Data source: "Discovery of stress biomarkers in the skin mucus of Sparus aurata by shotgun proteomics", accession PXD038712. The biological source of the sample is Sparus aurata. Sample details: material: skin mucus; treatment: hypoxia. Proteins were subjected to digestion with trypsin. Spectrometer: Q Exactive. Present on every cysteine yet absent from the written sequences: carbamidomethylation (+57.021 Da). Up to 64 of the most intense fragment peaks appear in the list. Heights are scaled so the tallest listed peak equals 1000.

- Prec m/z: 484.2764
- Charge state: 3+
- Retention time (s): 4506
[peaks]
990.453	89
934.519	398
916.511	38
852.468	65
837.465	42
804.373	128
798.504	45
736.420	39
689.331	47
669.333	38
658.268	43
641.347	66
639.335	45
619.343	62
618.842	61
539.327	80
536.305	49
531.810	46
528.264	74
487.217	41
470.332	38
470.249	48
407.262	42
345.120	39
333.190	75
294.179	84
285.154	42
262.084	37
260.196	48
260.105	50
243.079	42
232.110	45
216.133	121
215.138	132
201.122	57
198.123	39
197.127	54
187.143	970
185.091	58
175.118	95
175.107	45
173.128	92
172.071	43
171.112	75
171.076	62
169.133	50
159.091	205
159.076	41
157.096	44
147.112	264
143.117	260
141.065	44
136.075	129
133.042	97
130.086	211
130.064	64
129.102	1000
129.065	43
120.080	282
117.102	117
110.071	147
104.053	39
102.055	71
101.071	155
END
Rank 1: TLSSKPTSLELFK (prob. 99%)
Calculated mass: 1449.8079 Da; Error: -0.4 ppm; Share of listed intensity explained: 55%; Backbone bonds with an ion: 9 of 12; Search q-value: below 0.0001; Order taken from the database: T1-L2, S8-L9
Assigned peaks:
y1-H2O+: 129.102
a2+: 187.143
y8+: 934.519
immonium F: 120.080
y1+: 147.112
y1-NH3+: 130.086
b2+: 215.138
y2+: 294.179
internal-PTSLE: 528.264
immonium E: 102.055
internal-PTSLEL: 641.347
y11++ iso1: 619.343
y11++: 618.842
b2-H2O+: 197.127
y4+: 536.305
y9++: 531.810
y7+: 837.465
y3+: 407.262
y6+: 736.420
y8-H2O+: 916.511